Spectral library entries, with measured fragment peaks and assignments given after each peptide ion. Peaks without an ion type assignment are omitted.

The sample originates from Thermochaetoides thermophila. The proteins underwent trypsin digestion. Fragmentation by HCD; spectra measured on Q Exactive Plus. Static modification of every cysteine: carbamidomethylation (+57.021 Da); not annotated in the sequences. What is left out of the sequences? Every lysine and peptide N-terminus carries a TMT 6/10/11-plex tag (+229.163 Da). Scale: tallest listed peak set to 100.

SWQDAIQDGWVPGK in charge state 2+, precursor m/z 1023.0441
- 159.091,4 (imm(W))
- 230.169,14 (cleaved tag)
- 244.092,1 (int QD)
- 289.206,1 (a(1))
- 317.201,6 (b(1))
- 376.274,9 (y(1))
- 433.295,3 (y(2))
- 475.285,2 (a(2))
- 503.280,6 (b(2))
- 530.348,100 (y(3))
- 603.342,2 (a(3))
- 629.417,14 (y(4))
- 631.339,7 (b(3))
- 746.365,31 (b(4))
- 789.407,1 (a(5))
- 815.496,2 (y(5))
- 817.402,20 (b(5))
- 872.517,17 (y(6))
- 902.492,3 (a(6))
- 930.486,17 (b(6))
- 987.544,4 (y(7))
- 1014.036,4 (p-H2O^2+)
- 1014.537,7 (p-NH3^2+)
- 1030.549,2 (a(7))
- 1058.544,8 (b(7))
- 1098.581,2 (y(8)-NH3)
- 1115.603,6 (y(8))
- 1156.550,1 (b(8)-NH3)
- 1173.570,22 (b(8))
- 1228.686,2 (y(9))
- 1230.592,10 (b(9))
- 1299.725,5 (y(10))
- 1388.676,10 (a(10))
- 1414.750,2 (y(11))
- 1416.670,13 (b(10))
- 1487.746,1 (a(11))
- 1498.725,1 (b(11)-NH3)
- 1515.739,13 (b(11))
Confidence in the match: 99%

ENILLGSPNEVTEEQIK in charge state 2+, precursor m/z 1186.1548
- 230.169,47 (cleaved tag)
- 331.216,6 (a(1))
- 341.145,5 (int PNE)
- 359.212,22 (b(1))
- 376.275,50 (y(1))
- 440.210,4 (int PNEV)
- 445.259,6 (a(2))
- 473.254,42 (b(2))
- 489.358,25 (y(2))
- 558.343,37 (a(3))
- 586.338,71 (b(3))
- 600.391,4 (y(3)-NH3)
- 617.416,24 (y(3))
- 671.428,10 (a(4))
- 699.422,100 (b(4))
- 729.430,4 (y(4)-NH3)
- 746.460,20 (y(4))
- 784.509,4 (a(5))
- 812.506,72 (b(5))
- 869.528,37 (b(6))
- 875.501,15 (y(5))
- 928.565,16 (a(7))
- 938.550,9 (b(7)-H2O)
- 956.559,60 (b(7))
- 976.549,33 (y(6))
- 1075.625,10 (y(7))
- 1167.651,7 (b(9))
- 1177.156,25 (p-H2O^2+)
- 1177.650,45 (p-NH3^2+)
- 1204.656,9 (y(8))
- 1296.694,12 (b(10))
- 1395.758,5 (b(11))
- 1396.760,6 (b(11) 13C)
- 1398.730,4 (y(10)-NH3)
- 1415.753,47 (y(10))
- 1502.786,14 (y(11))
- 1542.786,4 (y(12)-NH3)
- 1559.806,34 (y(12))
- 1672.882,14 (y(13))
- 1785.975,4 (y(14))
Confidence in the match: 99%

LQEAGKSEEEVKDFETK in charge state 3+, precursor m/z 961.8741
- 230.170,100 (cleaved tag)
- 315.259,16 (a(1))
- 343.253,29 (b(1))
- 376.275,21 (y(1))
- 471.311,21 (b(2))
- 477.322,38 (y(2))
- 572.360,10 (a(3))
- 600.355,30 (b(3))
- 606.366,13 (y(3))
- 613.362,13 (y(6)^2+)
- 651.378,9 (b(8)^2+)
- 662.897,23 (y(7)^2+)
- 671.392,16 (b(4))
- 715.898,12 (b(9)^2+)
- 727.420,15 (y(8)^2+)
- 753.434,80 (y(4))
- 762.091,11 (y(14)^3+)
- 780.419,22 (b(10)^2+)
- 791.940,12 (y(9)^2+)
- 829.952,10 (b(11)^2+)
- 847.791,9 (y(16)^3+)
- 868.461,27 (y(5))
- 899.977,14 (y(11)^2+)
- 955.873,68 (p-H2O^3+)
- 1008.582,27 (b(12)^2+)
- 1066.094,92 (b(13)^2+)
- 1107.115,23 (y(13)^2+)
- 1139.630,8 (b(14)^2+)
- 1142.634,22 (y(14)^2+)
- 1204.147,34 (b(15)^2+)
- 1207.156,19 (y(15)^2+)
- 1225.717,12 (y(6))
- 1262.674,14 (y(16)-NH3^2+)
- 1271.184,28 (y(16)^2+)
- 1301.744,8 (b(8))
Confidence in the match: 99%

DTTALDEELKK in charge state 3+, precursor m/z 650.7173
- 230.170,91 (cleaved tag)
- 345.196,28 (b(1))
- 376.275,99 (y(1))
- 423.811,28 (y(3)^2+)
- 446.244,10 (b(2))
- 488.332,21 (y(4)^2+)
- 543.848,7 (y(5)-H2O^2+)
- 547.292,15 (b(3))
- 552.854,100 (y(5)^2+)
- 600.390,12 (int ELK)
- 610.368,10 (y(6)^2+)
- 644.713,41 (p-H2O^3+)
- 666.910,10 (y(7)^2+)
- 702.428,15 (y(8)^2+)
- 731.413,15 (b(5))
- 733.534,11 (y(2))
- 752.953,15 (y(9)^2+)
- 787.937,21 (b(10)^2+)
- 803.477,32 (y(10)^2+)
- 846.440,75 (b(6))
- 846.616,7 (y(3))
- 975.485,15 (b(7))
- 1104.524,14 (b(8))
- 1219.735,7 (y(6))
Confidence in the match: 99%